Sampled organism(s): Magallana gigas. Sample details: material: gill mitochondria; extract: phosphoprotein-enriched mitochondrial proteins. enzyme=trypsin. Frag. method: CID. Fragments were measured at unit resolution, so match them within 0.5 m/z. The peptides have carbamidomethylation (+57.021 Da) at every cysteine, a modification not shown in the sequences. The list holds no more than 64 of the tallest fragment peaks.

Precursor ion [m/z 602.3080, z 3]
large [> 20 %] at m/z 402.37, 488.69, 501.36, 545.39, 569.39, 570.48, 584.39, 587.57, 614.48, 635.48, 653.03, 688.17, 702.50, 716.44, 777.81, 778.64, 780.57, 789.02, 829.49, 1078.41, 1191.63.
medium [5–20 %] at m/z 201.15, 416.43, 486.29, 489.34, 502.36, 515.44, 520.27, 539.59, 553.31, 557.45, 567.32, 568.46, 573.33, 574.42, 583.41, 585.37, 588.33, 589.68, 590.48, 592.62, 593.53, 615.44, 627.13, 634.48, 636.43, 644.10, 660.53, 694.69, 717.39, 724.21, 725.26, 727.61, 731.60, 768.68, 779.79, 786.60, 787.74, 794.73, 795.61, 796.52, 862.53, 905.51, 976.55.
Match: DIEQSDFDQLLVNLR (confidence 0.99)
Mods: none
Calculated mass: 1803.9003 Da
Mass error: +1.0 ppm
Bonds covered: 8 of 14
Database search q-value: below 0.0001
Precursor neutral mass: 1803.902 Da
Ion assignments: y4+ at 501.36, y5+ at 614.48, b11++ at 653.03, y13++ at 789.02, b12++ at 702.50, b9+ at 1078.41, b6+ at 688.17, y3+ at 402.37, b10+ at 1191.63, b4+ at 486.29, y5+ 13C at 615.44, y6+ at 727.61, y4+ 13C at 502.36, b11-H2O++ at 644.10, y11++ at 660.53, b5+ at 573.33, a2+ at 201.15